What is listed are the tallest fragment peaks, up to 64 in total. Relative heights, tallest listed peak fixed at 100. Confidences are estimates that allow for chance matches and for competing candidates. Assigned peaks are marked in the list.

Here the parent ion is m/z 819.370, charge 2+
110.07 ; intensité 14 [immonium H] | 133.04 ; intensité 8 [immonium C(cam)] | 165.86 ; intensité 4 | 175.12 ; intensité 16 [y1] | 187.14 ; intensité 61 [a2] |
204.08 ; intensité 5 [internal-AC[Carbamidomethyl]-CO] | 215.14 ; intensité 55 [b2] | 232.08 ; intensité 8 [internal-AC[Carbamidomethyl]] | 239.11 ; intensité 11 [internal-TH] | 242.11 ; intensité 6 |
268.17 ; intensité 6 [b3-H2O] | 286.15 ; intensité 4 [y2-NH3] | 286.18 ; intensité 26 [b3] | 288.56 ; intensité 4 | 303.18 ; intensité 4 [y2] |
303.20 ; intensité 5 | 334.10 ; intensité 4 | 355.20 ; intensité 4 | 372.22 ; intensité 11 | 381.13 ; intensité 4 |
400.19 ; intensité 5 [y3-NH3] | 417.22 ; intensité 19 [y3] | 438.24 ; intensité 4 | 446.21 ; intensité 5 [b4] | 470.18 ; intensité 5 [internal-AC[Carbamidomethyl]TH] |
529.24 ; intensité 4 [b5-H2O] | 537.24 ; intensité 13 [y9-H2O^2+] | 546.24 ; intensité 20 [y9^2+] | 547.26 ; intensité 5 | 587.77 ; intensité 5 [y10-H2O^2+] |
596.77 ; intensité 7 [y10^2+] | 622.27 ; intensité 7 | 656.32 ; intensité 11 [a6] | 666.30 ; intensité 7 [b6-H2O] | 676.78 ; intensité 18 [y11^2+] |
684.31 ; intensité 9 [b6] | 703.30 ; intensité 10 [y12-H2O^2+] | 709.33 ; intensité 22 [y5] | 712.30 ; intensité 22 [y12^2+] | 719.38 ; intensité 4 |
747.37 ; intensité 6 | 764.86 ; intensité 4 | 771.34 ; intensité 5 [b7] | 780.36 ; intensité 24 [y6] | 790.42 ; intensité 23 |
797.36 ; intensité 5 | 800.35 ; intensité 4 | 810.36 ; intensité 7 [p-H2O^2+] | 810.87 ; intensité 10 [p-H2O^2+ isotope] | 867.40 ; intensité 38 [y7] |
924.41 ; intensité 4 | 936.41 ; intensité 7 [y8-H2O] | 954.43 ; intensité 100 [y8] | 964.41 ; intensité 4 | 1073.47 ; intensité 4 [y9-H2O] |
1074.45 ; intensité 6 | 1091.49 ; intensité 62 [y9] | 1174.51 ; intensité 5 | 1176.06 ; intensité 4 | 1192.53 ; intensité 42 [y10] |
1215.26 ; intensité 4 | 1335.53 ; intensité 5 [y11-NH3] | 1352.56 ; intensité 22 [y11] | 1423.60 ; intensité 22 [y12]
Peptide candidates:
#1 TLAC[Carbamidomethyl]THSSAYENQR | 99%
Intensity explained: 85%
Bond coverage: 11 of 13
Observed mass: 1636.725 Da

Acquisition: Derived from Homo sapiens. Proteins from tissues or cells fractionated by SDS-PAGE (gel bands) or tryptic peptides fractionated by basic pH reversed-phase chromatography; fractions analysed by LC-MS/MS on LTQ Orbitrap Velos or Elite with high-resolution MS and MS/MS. Sample conditions: clinical group: histologically normal; time: adult; material: spinal cord; extract: basic reversed-phase peptide fractionation; method: basic reversed-phase fractionation, LTQ Orbitrap Elite; fraction: 20. The digest was prepared with trypsin. Peptide fragmentation: HCD.